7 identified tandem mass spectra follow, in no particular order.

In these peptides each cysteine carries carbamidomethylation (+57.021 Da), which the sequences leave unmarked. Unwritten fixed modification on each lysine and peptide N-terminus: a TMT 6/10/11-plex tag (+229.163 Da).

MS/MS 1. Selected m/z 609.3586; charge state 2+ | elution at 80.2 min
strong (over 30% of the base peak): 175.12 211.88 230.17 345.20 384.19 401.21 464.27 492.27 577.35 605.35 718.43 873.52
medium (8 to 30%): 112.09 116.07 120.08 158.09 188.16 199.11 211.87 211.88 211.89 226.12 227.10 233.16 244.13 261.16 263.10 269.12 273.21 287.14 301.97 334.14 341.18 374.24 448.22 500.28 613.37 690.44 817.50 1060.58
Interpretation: DFILVPER
Confidence: confident
Also possible: none close
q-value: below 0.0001
Protein: Tripeptidyl-peptidase 2 (TppII, Q9V6K1)
Position in protein: 773-780
Peak assignments:
Imm-R-NH3 112.09
Imm-F 120.08
y1-NH3 158.09
y1 175.12
int(PE-CO) 199.11
int(PE) 227.10
intact tag 230.17
int(FI-CO) 233.16
int(FI) 261.16
y2-NH3 287.14
b1 345.20
int(FIL) 374.24
y3-NH3 384.19
y3 401.21
a2 464.27
b2 492.27
y4 500.28
a3 577.35
b3 605.35
y5 613.37
a4 690.44
b4 718.43
b5 817.50
y7 873.52

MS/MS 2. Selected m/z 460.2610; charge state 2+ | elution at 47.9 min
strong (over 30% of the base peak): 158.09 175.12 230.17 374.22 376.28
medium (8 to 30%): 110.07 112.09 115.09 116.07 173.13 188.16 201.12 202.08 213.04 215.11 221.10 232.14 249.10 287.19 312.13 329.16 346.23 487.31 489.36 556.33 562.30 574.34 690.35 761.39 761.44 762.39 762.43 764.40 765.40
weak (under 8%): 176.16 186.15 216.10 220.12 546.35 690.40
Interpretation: GSLSNGR
Confidence: confident
Also possible: none close
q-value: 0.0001
Protein: ATP-dependent RNA helicase p62 (Rm62, P19109)
Position in protein: 695-701
Peak assignments:
Imm-R-NH3 112.09
y1-NH3 158.09
y1 175.12
y2-NH3 215.11
intact tag 230.17
y2 232.14
b1 287.19
y3-NH3 329.16
a2 346.23
b2 374.22
b3 487.31
a4 546.35
b4-H2O 556.33
b4 574.34

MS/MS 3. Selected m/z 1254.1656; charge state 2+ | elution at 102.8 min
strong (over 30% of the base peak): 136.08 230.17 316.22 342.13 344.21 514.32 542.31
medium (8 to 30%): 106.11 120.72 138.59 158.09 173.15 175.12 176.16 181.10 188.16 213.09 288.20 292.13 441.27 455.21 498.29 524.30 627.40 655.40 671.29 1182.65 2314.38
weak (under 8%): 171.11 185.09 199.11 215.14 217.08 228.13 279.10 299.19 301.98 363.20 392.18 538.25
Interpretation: NPTIPDELTDYIVGAYVELR
Confidence: fairly confident
Also possible: none close
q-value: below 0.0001
Protein: DNA replication licensing factor Mcm7 (Mcm7, Q9XYU0)
Position in protein: 570-589
Peak assignments:
Imm-Y 136.08
y1-NH3 158.09
int(PT-CO) 171.11
y1 175.12
int(PT-H2O) 181.10
int(PD-CO) 185.09
int(PT) 199.11
int(PD) 213.09
int(TI) 215.14
int(TD) 217.08
int(VGA) 228.13
intact tag 230.17
int(DY) 279.10
y2 288.20
int(GAY) 292.13
a1 316.22
int(PDE) 342.13
b1 344.21
int(DYI) 392.18
b2 441.27
int(IPDE) 455.21
a3 514.32
b3-H2O 524.30
b3 542.31
a4 627.40
b4 655.40
int(PDELTD) 671.29
y10 1182.65

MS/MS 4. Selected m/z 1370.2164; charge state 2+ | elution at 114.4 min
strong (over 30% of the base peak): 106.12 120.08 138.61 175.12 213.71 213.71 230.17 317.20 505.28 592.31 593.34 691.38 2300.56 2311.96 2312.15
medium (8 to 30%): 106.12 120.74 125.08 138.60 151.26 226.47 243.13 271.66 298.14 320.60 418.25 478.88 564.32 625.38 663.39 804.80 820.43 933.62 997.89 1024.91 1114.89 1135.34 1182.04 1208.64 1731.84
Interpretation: STSSVESNLEGLVSVLEADLGTFR
Confidence: fairly confident
Also possible: none close
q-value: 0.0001
Protein: Nuclear cap-binding protein subunit 1 (Cbp80, Q7K4N3)
Position in protein: 45-68
Peak assignments:
Imm-F 120.08
y1 175.12
intact tag 230.17
b1 317.20
b2 418.25
b3 505.28
a4 564.32
b4 592.31
y5 593.34
a5 663.39
b5 691.38
b6 820.43

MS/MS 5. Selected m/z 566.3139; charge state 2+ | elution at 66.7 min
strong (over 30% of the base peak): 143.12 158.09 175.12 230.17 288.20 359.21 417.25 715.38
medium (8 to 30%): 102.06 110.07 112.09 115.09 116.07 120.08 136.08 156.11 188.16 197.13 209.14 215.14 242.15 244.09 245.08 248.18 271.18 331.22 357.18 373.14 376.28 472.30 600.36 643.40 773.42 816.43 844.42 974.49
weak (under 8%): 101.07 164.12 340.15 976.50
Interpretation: ELQDELR
Confidence: confident
Also possible: none close
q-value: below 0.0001
Peak assignments:
Imm-Q 101.07
Imm-E 102.06
Imm-R-NH3 112.09
y1-NH3 158.09
y1 175.12
intact tag 230.17
int(LQ) 242.15
int(QD) 244.09
int(DE) 245.08
y2-NH3 271.18
y2 288.20
a1 331.22
int(LQD) 357.18
b1 359.21
int(QDE) 373.14
y3 417.25
b2 472.30
b3 600.36
b4 715.38
y6 773.42
a5 816.43
b5 844.42

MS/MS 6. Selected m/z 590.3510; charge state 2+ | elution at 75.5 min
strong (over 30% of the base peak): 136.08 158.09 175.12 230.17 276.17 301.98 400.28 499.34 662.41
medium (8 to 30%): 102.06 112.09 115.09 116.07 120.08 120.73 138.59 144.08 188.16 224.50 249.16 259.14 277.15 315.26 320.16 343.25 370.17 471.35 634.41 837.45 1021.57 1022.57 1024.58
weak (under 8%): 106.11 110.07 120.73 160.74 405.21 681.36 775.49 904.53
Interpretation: LGVYIETR
Confidence: confident
Also possible: none close
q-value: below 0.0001
Protein: histone acetyltransferase (nej, M9MS40)
Position in protein: 1962-1969
Peak assignments:
Imm-E 102.06
Imm-R-NH3 112.09
Imm-Y 136.08
y1-NH3 158.09
y1 175.12
intact tag 230.17
int(YI-CO) 249.16
y2-NH3 259.14
y2 276.17
int(YI) 277.15
a1 315.26
int(GVY) 320.16
b1 343.25
b2 400.28
y3 405.21
a3 471.35
b3 499.34
a4 634.41
b4 662.41
y5 681.36
b5 775.49
y7 837.45
b6 904.53

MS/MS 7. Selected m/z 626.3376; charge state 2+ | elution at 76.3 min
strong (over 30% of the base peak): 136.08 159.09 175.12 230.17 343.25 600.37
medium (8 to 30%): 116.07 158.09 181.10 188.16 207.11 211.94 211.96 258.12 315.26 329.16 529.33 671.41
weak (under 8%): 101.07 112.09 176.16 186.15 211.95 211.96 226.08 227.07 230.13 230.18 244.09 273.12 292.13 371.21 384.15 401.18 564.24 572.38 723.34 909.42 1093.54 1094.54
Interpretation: LWAAYQDR
Confidence: confident
Also possible: none close
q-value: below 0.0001
Protein: Uridine 5'-monophosphate synthase (r-l, Q01637)
Position in protein: 483-490
Peak assignments:
Imm-Q 101.07
Imm-R-NH3 112.09
Imm-Y 136.08
y1-NH3 158.09
Imm-W 159.09
y1 175.12
int(WA-CO) 230.13
intact tag 230.17
int(QD) 244.09
int(WA) 258.12
y2-NH3 273.12
int(YQ) 292.13
a1 315.26
int(WAA) 329.16
b1 343.25
y3-NH3 401.18
b2 529.33
y4-NH3 564.24
a3 572.38
b3 600.37
b4 671.41
y6 723.34
y7 909.42

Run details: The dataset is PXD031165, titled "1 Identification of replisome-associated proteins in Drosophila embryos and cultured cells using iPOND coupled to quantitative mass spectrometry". The sample originates from Drosophila melanogaster. The sample: material: whole embryos; time: 3-5 h after egg laying (post-MZT); extract: iPOND streptavidin pull-down of EdU-labelled nascent chromatin; multiplexed conditions: EdU pulse and thymidine chase replicates. Protein digestion was performed with trypsin. The fragments were produced by HCD.